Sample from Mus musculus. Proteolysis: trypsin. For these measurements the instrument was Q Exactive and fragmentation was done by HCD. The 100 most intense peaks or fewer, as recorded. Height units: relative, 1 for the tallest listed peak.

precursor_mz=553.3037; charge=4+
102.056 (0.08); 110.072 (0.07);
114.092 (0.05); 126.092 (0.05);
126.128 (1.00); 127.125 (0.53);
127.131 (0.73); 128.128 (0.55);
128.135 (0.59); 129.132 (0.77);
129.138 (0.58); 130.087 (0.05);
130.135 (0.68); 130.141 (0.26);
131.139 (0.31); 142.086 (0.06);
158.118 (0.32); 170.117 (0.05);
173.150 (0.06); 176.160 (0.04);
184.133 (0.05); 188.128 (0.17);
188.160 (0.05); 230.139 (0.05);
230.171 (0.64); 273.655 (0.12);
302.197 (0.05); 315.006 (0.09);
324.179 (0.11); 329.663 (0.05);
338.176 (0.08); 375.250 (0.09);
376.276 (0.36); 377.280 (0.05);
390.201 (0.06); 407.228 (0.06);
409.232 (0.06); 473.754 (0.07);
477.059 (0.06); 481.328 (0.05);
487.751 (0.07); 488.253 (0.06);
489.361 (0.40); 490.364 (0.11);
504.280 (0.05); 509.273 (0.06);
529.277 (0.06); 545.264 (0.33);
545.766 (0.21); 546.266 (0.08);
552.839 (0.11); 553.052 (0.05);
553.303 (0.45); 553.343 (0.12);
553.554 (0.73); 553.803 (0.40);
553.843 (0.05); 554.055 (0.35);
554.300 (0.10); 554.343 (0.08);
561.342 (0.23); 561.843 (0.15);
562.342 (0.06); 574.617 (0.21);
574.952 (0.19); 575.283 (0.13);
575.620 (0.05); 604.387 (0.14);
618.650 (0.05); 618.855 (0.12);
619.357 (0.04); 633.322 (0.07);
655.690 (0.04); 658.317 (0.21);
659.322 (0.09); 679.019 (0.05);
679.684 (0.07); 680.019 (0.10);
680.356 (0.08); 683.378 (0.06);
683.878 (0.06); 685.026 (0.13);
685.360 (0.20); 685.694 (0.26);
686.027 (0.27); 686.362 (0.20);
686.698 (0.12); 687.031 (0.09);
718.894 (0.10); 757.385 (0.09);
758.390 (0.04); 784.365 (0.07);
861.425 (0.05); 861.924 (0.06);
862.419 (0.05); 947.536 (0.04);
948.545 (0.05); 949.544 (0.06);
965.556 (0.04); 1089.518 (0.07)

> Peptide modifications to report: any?
Yes. Reportable: a TMT 6/10/11-plex tag on the N-terminus, carbamidomethylation on C1, deamidation on N7, carbamidomethylation on C8, a TMT 6/10/11-plex tag on K9 and a TMT 6/10/11-plex tag on K12.

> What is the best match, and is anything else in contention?
(+229.16)-C(+57.02)REVAEN(+0.98)C(+57.02)K(+229.16)DIK(+229.16), 99%

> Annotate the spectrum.
reporter ion = 126.13; reporter ion = 129.13; p^4+i = 553.55; reporter ion = 127.13; reporter ion = 130.14; tag ion = 230.17; reporter ion = 128.14; reporter ion = 129.14; reporter ion = 128.13; reporter ion = 127.13; p^4 = 553.30; p^4+2i = 553.80; y2 = 489.36; y1 = 376.28; p^4+3i = 554.06; b7^2 = 545.26; reporter ion = 131.14; reporter ion = 130.14; y5^2 = 561.34; b10^3 = 574.62; b7^2+i = 545.77; b3-NH3 = 658.32; b10^3+i = 574.95; y5^2+i = 561.84; y3 = 604.39; b10^3+2i = 575.28; b2^2 = 273.66; y6^2 = 618.86; y2+i = 490.36; y8^2 = 718.89; b3-NH3+i = 659.32; b4-NH3 = 757.39; b3^2 = 338.18; b7^2+2i = 546.27; E immonium = 102.06; b7 = 1089.52; b6^2 = 487.75; internal-N(+0.98)C(+57.02)K(+229.16) = 633.32; b2-NH3 = 529.28; b6^2+i = 488.25; b1 = 390.20; y5^2+2i = 562.34; y7^2 = 683.38; b10^2+i = 861.92; y7^2+i = 683.88; y1+i = 377.28; b10^2 = 861.43; y4^2 = 481.33; b3-NH3^2 = 329.66; b10^2+2i = 862.42; b10^3+3i = 575.62; b4-NH3+i = 758.39; y6^2+i = 619.36

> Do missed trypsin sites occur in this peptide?
2, on the C-terminal side of R2 and K9.